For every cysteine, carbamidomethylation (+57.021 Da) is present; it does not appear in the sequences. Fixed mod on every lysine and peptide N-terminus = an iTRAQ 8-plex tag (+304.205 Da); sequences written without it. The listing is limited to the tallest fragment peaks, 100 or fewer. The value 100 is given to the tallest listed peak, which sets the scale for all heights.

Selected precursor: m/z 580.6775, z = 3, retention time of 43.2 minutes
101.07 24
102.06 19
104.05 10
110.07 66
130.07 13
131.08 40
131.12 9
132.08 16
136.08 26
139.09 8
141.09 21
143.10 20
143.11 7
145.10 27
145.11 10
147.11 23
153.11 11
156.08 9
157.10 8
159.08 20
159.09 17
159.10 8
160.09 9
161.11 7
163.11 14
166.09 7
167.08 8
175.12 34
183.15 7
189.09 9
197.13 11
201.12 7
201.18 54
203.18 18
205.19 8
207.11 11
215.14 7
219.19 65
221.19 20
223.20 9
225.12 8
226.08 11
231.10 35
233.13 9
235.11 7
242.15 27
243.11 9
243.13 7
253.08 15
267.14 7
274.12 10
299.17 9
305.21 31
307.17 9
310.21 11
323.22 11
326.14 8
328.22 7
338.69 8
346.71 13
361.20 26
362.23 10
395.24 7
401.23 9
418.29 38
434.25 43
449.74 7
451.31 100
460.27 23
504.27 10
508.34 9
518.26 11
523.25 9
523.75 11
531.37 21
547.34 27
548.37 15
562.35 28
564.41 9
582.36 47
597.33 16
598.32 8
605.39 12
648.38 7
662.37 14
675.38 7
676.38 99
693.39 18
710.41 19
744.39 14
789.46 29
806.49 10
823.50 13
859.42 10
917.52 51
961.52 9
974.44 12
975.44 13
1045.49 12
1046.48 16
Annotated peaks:
| m/z | ion |
|---|---|
| 451.31 | y1 |
| 582.36 | y2 |
| 710.41 | y3 |
| 823.50 | y4 |
| 434.25 | b1 |
| 547.34 | b2 |
| 676.38 | b3 |
| 789.46 | b4 |
| 917.52 | b5 |
| 693.39 | y3-NH3 |
| 648.38 | a3 |
| 101.07 | immonium Q |
| 102.06 | immonium E |
| 104.05 | immonium M |
Best candidate: ELELQIQMK
Probability: 99%
Competing matches: none found
Precursor error: -0.3 ppm
Intensity explained: 28%
Bonds covered: 8 of 8
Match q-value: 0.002

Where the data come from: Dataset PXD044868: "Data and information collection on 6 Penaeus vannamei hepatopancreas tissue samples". The sample analysed here came from Penaeus vannamei. Sample details: material: hepatopancreas; treatment: white spot syndrome virus infection; time: 12 h post infection. Enzyme: trypsin. What were the spectra measured on? Q Exactive HF.